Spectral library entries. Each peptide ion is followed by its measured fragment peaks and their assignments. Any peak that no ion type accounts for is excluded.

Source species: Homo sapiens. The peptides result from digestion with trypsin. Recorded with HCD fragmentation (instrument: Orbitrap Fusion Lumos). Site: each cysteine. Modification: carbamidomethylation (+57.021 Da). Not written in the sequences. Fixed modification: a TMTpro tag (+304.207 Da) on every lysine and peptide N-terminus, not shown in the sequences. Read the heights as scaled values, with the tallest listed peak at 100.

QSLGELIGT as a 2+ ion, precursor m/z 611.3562
159.076 28 y2-H2O
177.087 2 y2
187.071 9 int. GE
272.161 11 y3-H2O
300.156 2 int. LGE
305.215 2 tag ion
433.274 8 b1
502.295 3 b2-H2O
520.306 12 b2
605.394 2 a3
615.379 3 b3-H2O
633.390 20 b3
690.411 19 b4
791.458 7 a5
819.453 100 b5
904.542 7 a6
932.537 53 b6
1045.620 4 b7
Confidence in the match: 99%